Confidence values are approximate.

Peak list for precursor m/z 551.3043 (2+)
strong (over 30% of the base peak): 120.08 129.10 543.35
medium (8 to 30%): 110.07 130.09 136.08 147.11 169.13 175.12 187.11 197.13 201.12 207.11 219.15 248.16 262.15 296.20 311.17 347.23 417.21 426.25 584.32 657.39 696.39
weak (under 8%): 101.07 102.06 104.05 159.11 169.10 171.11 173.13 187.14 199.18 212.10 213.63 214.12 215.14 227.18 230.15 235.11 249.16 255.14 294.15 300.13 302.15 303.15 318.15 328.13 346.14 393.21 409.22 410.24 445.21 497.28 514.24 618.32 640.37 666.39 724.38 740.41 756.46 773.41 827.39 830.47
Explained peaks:
147.11	y1
248.16	y2
347.23	y3
543.35	y5
657.39	y6
756.46	y7
346.14	b3
445.21	b4
129.10	y1-H2O
130.09	y1-NH3
230.15	y2-H2O
328.13	b3-H2O
318.15	a3
417.21	a4
296.20	internal PVV
311.17	internal VNP
410.24	internal VNPV
101.07	immonium Q
120.08	immonium F
Proposed peptide: [Gln->pyro-Glu]-QSFVNPVVTK, good, 90%
PTMs: cyclisation to pyroglutamate on the N-terminus; Elemental formula: C51H80N12O15; Theoretical neutral mass: 1100.5866 Da; Precursor mass error: +6.7 ppm; Intensity explained: 54%; Cleavages seen: 6 of 9; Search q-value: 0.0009; Observed mass: 1100.594 Da

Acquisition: The sample was prepared from Drosophila melanogaster. The digest was prepared with trypsin. The measurements used Q Exactive as the mass spectrometer and HCD for fragmentation.